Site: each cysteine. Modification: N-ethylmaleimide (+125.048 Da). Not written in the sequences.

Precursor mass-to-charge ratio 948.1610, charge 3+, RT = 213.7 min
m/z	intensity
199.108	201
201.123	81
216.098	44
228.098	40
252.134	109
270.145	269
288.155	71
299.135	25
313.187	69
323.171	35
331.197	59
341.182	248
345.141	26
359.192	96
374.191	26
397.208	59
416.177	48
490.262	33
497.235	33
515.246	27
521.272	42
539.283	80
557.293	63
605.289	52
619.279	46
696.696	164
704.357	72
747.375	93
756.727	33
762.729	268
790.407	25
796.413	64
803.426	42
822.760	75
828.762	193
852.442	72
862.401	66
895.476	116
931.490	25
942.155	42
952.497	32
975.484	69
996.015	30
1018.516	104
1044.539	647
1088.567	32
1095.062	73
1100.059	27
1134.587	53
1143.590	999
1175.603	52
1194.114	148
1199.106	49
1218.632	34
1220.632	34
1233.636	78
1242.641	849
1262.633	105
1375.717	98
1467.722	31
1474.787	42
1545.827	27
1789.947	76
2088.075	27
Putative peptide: LSSAPTPTPSNPFAVLSSLIDKNSNER
Confidence: 99%
Theoretical neutral mass: 2841.4509 Da
Error: +3.6 ppm
Share of listed intensity explained: 75%
Cleavages seen: 20 of 26
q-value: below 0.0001
Species: Drosophila melanogaster
Residues the ladder does not order: L1-S2, P12-F13, N23-R27
Annotated peaks: 199.108 [PT internal]; 201.123 [b2]; 270.145 [b3-H2O]; 288.155 [b3]; 299.135 [PSN internal]; 331.197 [a4]; 341.182 [b4-H2O]; 359.192 [b4]; 374.191 [y6^2]; 397.208 [PTPT internal]; 497.235 [PTPSN internal]; 539.283 [b6-H2O]; 557.293 [b6]; 619.279 [y5]; 747.375 [y6]; 852.442 [b9]; 862.401 [y7]; 895.476 [y16^2]; 942.155 [prec-H2O^3]; 952.497 [y17^2]; 975.484 [y8]; 996.015 [y18^2]; 1044.539 [y19^2]; 1088.567 [y9]; 1095.062 [y20^2]; 1134.587 [y21-H2O^2]; 1143.590 [y21^2]; 1175.603 [y10]; 1194.114 [y22^2]; 1233.636 [y23-H2O^2]; 1242.641 [y23^2]; 1262.633 [y11]; 1375.717 [y12]; 1474.787 [y13]; 1545.827 [y14]; 1789.947 [y16]; 2088.075 [y19]

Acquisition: The analysed material came from Drosophila melanogaster. Experimental condition: strain: S2R+; material: cells; genotype: control knockdown (lacZ dsRNA). The proteins had been digested by trypsin. For these measurements the instrument was Q Exactive Plus and fragmentation was done by HCD.